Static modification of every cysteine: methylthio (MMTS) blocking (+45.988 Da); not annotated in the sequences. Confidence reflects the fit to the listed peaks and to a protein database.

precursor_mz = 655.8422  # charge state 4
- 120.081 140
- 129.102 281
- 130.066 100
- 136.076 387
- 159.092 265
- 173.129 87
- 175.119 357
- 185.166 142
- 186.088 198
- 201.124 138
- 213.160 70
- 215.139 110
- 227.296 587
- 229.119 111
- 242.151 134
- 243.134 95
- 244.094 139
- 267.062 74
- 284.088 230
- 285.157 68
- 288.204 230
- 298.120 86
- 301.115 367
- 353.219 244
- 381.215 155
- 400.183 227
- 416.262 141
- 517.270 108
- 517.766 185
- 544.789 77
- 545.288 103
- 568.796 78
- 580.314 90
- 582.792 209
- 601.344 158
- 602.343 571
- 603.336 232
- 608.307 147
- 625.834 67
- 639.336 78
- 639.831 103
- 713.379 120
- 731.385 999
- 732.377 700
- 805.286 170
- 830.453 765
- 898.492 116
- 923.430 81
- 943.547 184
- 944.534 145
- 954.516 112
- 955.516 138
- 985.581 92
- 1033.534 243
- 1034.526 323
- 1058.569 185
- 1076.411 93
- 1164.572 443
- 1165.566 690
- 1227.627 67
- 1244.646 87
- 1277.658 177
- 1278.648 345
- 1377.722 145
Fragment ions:
m/z 175.12: y1
m/z 288.20: y2
m/z 416.26: y3
m/z 602.34: y4
m/z 731.39: y5
m/z 830.45: y6
m/z 943.55: y7
m/z 1058.57: y8
m/z 243.13: b2
m/z 608.31: b5
m/z 1034.53: b9
m/z 517.77: b9^2
m/z 1165.57: b10
m/z 1278.65: b11
m/z 639.83: b11^2
m/z 1377.72: b12
m/z 713.38: y5-H2O
m/z 215.14: a2
m/z 580.31: a5
m/z 173.13: internal VT-CO
m/z 185.17: internal IV-CO
m/z 186.09: internal GQ
m/z 201.12: internal VT
m/z 213.16: internal IV
m/z 229.12: internal Q[Deamidated]V
m/z 242.15: internal QI
m/z 244.09: internal QD
m/z 285.16: internal VGQ
m/z 301.12: internal GQD
m/z 400.18: internal VGQD
m/z 159.09: immonium W
First choice: LQ[Deamidated]VEHPVTEMIVGQDLVEWQIR
Estimated probability: 0.55
Other contenders: LQVEHPVTEMIVGQ[Deamidated]DLVEWQIR 0.35
Observed mass: 2619.340 Da

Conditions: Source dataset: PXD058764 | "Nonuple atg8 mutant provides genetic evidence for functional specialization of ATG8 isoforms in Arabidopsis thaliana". Organism of origin: Arabidopsis thaliana. Recorded for this sample: strain: Col-0; material: seedlings, 7-day-old; extract: streptavidin pull-down of biotinylated proteins, on-bead trypsin digest. The enzyme used for digestion was trypsin. For these measurements the instrument was Orbitrap Exploris 480 and fragmentation was done by HCD.